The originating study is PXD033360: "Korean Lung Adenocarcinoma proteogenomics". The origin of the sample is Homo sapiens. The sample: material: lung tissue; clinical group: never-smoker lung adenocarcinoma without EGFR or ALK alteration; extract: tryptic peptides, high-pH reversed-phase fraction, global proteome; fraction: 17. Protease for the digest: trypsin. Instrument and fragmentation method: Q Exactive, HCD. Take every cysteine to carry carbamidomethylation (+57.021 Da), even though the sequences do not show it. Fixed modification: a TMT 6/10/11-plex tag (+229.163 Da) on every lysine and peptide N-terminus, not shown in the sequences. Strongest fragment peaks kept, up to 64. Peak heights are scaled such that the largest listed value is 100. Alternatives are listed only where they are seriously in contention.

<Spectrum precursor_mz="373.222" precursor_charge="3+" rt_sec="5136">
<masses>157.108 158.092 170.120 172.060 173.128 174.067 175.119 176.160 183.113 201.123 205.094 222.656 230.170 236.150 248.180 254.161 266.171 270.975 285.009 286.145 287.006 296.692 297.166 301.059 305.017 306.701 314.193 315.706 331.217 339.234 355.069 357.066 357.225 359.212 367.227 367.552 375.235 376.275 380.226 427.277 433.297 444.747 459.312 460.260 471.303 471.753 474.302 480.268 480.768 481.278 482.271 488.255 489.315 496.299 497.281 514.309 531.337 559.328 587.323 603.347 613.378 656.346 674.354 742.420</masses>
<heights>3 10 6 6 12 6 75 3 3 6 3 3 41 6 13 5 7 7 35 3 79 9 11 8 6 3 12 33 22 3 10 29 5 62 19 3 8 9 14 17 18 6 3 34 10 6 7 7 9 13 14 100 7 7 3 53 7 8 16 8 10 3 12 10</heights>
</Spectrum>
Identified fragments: 157.108 [y1-H2O]; 158.092 [y1-NH3]; 173.128 [internal SL-CO]; 175.119 [y1]; 183.113 [internal SL-H2O]; 201.123 [internal SL]; 222.656 [y3++]; 230.170 [whole tag]; 266.171 [y4++]; 306.701 [y5-H2O++]; 314.193 [y2-NH3]; 315.706 [y5++]; 331.217 [y2]; 357.225 [internal SLR]; 359.212 [b1]; 380.226 [y6++]; 427.277 [y3-NH3]; 460.260 [a2]; 488.255 [b2]; 514.309 [y4-NH3]; 531.337 [y4]; 559.328 [a3]; 587.323 [b3]; 613.378 [y5-NH3]; 656.346 [b4-H2O]; 674.354 [b4]; 742.420 [y6-NH3]
Suggested sequence: EEVSLRR - 99%
Mods: only the fixed ones
Molecular formula: C44[13C]4H85N14[15N]O15
Calculated mass: 1116.6454 Da
Share of listed intensity explained: 59%
Backbone bonds with an ion: 6 of 6
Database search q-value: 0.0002
Species: Homo sapiens
Neutral mass: 1116.644 Da
Order not shown by the fragments: none